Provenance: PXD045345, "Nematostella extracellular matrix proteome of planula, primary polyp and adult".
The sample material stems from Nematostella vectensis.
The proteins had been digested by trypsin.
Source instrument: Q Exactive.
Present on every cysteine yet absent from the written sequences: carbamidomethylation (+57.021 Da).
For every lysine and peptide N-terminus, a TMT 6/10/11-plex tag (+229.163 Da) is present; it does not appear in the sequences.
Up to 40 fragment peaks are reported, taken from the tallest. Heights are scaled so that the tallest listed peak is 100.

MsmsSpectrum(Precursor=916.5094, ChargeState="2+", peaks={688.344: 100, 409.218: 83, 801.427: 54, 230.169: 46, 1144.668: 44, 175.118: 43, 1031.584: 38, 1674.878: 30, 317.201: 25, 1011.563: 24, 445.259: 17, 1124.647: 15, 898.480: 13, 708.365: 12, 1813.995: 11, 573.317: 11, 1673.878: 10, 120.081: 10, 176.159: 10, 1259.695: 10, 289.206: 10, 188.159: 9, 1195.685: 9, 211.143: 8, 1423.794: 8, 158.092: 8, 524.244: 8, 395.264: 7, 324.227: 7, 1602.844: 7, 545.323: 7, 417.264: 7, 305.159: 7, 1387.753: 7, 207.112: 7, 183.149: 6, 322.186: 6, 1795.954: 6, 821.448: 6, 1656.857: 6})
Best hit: SQQDLPLIAIDSFR
Confidence: 0.99
Mods: only the fixed ones | Elemental formula: C79[13C]4H135N20[15N]O25 | Calculated mass: 1831.0043 Da | Error: -0.0 ppm | Matched intensity: 87% | Backbone bonds with an ion: 13 of 13 | From protein: Thioredoxin domain-containing protein (NEMVEDRAFT_v1g237233, A7SG87) | Order not shown by the fragments: none
Peak labels: immonium F at 120.081; y1-NH3 at 158.092; y1 at 175.118; internal LP-CO at 183.149; internal LP at 211.143; intact tag at 230.169; a1 at 289.206; y2-NH3 at 305.159; b1 at 317.201; y2 at 322.186; internal LPL at 324.227; internal PLIA at 395.264; y3 at 409.218; a2 at 417.264; b2 at 445.259; y4 at 524.244; a3 at 545.323; b3 at 573.317; b4 at 688.344; y6 at 708.365; b5 at 801.427; y7 at 821.448; b6 at 898.480; b7 at 1011.563; y9 at 1031.584; b8 at 1124.647; y10 at 1144.668; b9 at 1195.685; y11 at 1259.695; y12 at 1387.753; b11 at 1423.794